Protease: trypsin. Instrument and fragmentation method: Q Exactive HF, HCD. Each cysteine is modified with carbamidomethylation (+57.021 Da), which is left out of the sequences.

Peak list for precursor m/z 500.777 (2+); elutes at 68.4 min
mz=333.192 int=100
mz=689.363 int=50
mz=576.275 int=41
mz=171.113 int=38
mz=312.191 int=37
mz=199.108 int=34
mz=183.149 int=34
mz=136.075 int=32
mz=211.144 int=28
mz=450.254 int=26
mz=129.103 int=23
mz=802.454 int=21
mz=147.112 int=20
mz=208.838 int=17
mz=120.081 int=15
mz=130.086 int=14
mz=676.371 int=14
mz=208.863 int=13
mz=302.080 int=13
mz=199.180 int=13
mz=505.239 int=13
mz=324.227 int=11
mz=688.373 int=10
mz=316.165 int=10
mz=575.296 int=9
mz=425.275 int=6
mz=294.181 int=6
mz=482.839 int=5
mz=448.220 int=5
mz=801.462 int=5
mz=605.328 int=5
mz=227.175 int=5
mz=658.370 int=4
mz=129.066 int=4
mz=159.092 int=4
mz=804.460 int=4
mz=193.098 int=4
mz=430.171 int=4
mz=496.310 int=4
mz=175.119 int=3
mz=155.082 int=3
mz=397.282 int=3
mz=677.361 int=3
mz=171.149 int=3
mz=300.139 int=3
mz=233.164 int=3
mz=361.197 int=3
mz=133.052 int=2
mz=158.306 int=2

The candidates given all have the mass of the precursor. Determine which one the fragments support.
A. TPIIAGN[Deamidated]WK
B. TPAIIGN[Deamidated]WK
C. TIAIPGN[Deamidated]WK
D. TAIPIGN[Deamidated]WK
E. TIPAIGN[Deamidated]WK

Answer: A (TPIIAGN[Deamidated]WK). Series b and y, matched ions: 12 for A, 8 for B, 6 for C, 6 for D and 8 for E.

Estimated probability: 99%
Ion assignments: {"int AG": 129.07, "y1-18": 129.10, "y1-17": 130.09, "y1": 147.11, "immonium W": 159.09, "a2": 171.11, "int PI-28": 183.15, "b2": 199.11, "int II-28": 199.18, "int PI": 211.14, "int II": 227.18, "b3-18": 294.18, "b3": 312.19, "y2-17": 316.17, "int PII": 324.23, "y2": 333.19, "a4": 397.28, "b4": 425.28, "int AGN[Deamidated]W": 430.17, "y3": 448.22, "y8^2": 450.25, "b5": 496.31, "y4": 505.24, "y5": 576.28, "y6": 689.36, "y7": 802.45}